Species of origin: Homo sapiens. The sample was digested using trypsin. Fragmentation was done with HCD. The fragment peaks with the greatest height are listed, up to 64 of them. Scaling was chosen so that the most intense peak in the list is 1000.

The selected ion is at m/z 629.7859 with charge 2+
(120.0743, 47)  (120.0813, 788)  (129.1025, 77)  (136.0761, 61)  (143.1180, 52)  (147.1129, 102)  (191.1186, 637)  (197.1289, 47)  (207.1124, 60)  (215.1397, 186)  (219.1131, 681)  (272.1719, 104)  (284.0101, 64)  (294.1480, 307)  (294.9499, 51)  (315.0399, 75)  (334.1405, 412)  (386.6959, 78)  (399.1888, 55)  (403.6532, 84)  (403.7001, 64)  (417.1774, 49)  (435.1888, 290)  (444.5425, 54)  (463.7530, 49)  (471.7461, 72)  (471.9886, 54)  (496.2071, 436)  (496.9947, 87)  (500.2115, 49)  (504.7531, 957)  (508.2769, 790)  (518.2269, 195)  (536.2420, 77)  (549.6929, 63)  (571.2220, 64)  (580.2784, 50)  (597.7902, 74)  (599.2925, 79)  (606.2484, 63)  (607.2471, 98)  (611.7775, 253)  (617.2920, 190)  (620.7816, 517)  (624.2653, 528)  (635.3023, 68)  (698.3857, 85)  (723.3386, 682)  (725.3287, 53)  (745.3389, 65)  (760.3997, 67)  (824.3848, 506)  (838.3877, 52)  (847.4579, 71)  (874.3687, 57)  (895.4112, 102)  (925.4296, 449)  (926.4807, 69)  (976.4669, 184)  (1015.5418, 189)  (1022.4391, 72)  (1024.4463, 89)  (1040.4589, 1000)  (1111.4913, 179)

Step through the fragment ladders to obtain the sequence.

The precursor has m/z 629.7859 and charge 2+, which gives a neutral mass of 1257.557 Da.

y series, read from the C-terminus, beginning at water plus a proton (19.018):
y1 147.1129: +128.0951 = K
y2 294.1480: +147.0351 = M(+15.99)
y4 496.2071: +202.0591 = a gap consistent with A + M, or D + S
y5 624.2653: +128.0582 = Q
y6 723.3386: +99.0733 = V
y7 824.3848: +101.0462 = T
y8 925.4296: +101.0448 = T
y9 1040.4589: +115.0293 = D
y10 1111.4913: +71.0324 = A
Last y -> MH+ (whole peptide): 147.07 = F

b series, N-terminal end first, starting from the mass of a proton (1.007):
b2 219.1131: +218.1058 = a gap consistent with A + F
b3 334.1405: +115.0274 = D
b4 435.1888: +101.0483 = T
b5 536.2420: +101.0532 = T
b6 635.3023: +99.0603 = V

Together the steps give FADTTVQ<202.0591>M(ox)K, with each open stretch written as its mass.

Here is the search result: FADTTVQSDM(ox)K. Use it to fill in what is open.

SD accounts for the 202.0591 gap (calc. 202.059).
Peptide mass: 1257.555 Da (calculated).

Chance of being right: 0.99
Peak labels:
y1: 147.11
y2: 294.15
y4: 496.21
y5: 624.27
y6: 723.34
y7: 824.38
y8: 925.43
y9: 1040.46
y10: 1111.49
b2: 219.11
b3: 334.14
b4: 435.19
b5: 536.24
b6: 635.30
y1-H2O: 129.10
y5-H2O: 606.25
y5-NH3: 607.25
y9-H2O: 1022.44
b4-H2O: 417.18
b5-H2O: 518.23
b6-H2O: 617.29
a2: 191.12
p-CH4SO++: 597.79
p-H2O++: 620.78
imm F: 120.08